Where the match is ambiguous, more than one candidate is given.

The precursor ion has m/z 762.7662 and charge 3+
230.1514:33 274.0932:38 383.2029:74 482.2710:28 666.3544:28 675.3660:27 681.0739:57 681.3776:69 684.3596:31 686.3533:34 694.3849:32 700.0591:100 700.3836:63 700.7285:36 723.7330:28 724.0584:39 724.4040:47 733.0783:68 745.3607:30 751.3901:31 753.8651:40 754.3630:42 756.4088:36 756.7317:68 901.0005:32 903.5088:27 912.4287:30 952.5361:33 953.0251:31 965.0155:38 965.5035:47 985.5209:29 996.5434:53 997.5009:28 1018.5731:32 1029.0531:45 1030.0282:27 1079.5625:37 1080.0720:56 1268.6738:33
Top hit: KTKEGVLYVGSKTKEGVVHGVA
Assignment confidence: 0.90
Modifications: none; Formula: C102H172N28O31; Calculated monoisotopic mass: 2285.2743 Da; Share of listed intensity explained: 24%; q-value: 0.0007; Organism: Homo sapiens; Neutral mass: 2285.277 Da; Order not shown by the fragments: K1-T2, E4-V9, G10-K12, T13-V17, H19-A22
Annotated peaks:
- b2, 230.1514
- y4, 383.2029
- y5, 482.2710
- y14-H2O++, 675.3660
- b18++, 952.5361
- y19++, 965.0155
- y10, 996.5434
- b9, 1018.5731
- y20++, 1029.0531
- y13, 1268.6738

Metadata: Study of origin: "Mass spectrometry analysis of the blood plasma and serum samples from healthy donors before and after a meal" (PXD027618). Material from Homo sapiens was analysed. Healthy donors gave serum before a meal and 3, 5, 7 and 9 h after a meal to follow how microbiota-derived (non-human) peptides in the bloodstream change over time after food intake. Serum peptidomes were searched against a combined human and human-microbiota protein database. Experimental condition: material: blood serum; clinical group: healthy; extract: endogenous peptides (below 10 kDa ultrafiltrate, C18 desalted). Take into account that no protease digestion was applied to these peptides. Tandem mass spectra were obtained on Q Exactive HF.